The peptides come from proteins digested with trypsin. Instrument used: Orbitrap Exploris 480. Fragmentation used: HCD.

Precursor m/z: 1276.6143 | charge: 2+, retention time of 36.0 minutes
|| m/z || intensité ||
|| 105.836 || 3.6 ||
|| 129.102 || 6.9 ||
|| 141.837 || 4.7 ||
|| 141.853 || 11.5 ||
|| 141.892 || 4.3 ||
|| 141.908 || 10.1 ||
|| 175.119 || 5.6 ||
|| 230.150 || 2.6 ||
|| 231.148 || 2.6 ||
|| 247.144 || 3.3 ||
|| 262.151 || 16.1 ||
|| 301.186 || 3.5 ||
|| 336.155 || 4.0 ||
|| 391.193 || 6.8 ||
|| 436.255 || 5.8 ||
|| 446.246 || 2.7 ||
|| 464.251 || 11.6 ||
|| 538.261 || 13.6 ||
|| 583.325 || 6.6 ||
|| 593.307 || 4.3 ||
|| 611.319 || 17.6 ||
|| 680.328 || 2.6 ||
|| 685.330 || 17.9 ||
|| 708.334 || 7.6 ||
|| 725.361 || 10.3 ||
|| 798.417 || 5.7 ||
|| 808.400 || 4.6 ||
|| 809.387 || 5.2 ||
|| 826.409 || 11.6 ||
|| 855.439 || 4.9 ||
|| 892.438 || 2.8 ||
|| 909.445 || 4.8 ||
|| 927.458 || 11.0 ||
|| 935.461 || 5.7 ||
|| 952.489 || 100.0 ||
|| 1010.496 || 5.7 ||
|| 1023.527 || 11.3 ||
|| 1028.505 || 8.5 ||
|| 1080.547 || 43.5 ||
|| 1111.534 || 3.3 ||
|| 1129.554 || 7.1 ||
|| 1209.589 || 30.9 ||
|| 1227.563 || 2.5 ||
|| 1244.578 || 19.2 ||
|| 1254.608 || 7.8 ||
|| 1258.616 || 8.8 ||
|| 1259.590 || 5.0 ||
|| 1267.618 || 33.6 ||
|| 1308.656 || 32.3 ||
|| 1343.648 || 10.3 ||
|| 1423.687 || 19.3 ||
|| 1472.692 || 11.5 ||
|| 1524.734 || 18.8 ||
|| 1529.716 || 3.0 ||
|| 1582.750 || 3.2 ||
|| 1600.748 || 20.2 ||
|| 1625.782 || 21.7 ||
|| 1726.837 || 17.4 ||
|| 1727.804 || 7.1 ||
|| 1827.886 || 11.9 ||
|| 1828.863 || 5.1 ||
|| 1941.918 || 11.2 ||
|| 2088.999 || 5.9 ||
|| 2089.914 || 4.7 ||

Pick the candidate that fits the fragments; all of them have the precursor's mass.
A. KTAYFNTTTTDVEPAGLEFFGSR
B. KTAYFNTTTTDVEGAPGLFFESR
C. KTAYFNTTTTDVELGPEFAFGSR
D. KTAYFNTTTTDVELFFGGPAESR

Choose B, KTAYFNTTTTDVEGAPGLFFESR. Number of matched b and y ions: 25 for A, 33 for B, 24 for C and 25 for D.

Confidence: fairly confident, 90%
Peak identities: 175.12 (y1); 230.15 (b2); 262.15 (y2); 301.19 (b3); 336.16 (internal-TAY); 391.19 (y3); 436.26 (a4); 464.25 (b4); 538.26 (y4); 583.33 (a5); 593.31 (b5-18); 611.32 (b5); 685.33 (y5); 708.33 (b6-17); 725.36 (b6); 798.42 (y6); 808.40 (b7-18); 809.39 (b7-17); 826.41 (b7); 855.44 (y7); 909.45 (b8-18); 927.46 (b8); 935.46 (y8-17); 952.49 (y8); 1010.50 (b9-18); 1023.53 (y9); 1028.51 (b9); 1080.55 (y10); 1111.53 (b10-18); 1129.55 (b10); 1209.59 (y11); 1227.56 (b11-17); 1244.58 (b11); 1267.62 (precursor-18(2+)); 1308.66 (y12); 1343.65 (b12); 1423.69 (y13); 1472.69 (b13); 1524.73 (y14); 1529.72 (b14); 1582.75 (b15-18); 1600.75 (b15); 1625.78 (y15); 1726.84 (y16); 1827.89 (y17); 1941.92 (y18); 2089.00 (y19)